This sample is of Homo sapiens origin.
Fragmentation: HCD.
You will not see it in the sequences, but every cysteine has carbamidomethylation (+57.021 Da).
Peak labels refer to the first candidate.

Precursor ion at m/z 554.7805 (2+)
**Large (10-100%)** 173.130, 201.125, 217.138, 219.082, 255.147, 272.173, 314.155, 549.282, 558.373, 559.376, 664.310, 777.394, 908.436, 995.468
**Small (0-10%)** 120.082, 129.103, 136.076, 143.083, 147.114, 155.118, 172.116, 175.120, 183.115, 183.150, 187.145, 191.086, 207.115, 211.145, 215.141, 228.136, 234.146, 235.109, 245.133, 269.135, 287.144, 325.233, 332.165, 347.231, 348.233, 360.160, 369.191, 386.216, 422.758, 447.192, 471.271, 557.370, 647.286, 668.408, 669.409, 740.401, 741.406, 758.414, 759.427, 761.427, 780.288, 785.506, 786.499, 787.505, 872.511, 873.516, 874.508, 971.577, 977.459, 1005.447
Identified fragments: y1+ = 175.120, y2+ = 272.173, y3+ = 386.216, y4+ = 549.282, y5+ = 664.310, y6+ = 777.394, y7+ = 908.436, y8+ = 995.468, b2+ = 201.125, b3+ = 332.165, y2-NH3+ = 255.147, y3-NH3+ = 369.191, y5-NH3+ = 647.286, y8-H2O+ = 977.459, b2-H2O+ = 183.115, b3-H2O+ = 314.155, a2+ = 173.130, internal SM-CO = 191.086, internal ML-CO = 217.138, internal SM = 219.082, internal ML = 245.133, internal MLD = 360.160, internal SMLD = 447.192, Imm-Y = 136.076
Possible peptides: {"ISMLDYNPR": "99%"}
Calculated monoisotopic mass: 1107.5383 Da; Precursor mass error: +7.4 ppm; Matched intensity: 76%; Protein match: Noelin-2 (OLFM2, O95897); Protein positions: 417-425; Taxon: Homo sapiens; Observed mass: 1107.546 Da; Stretches of unproven order: none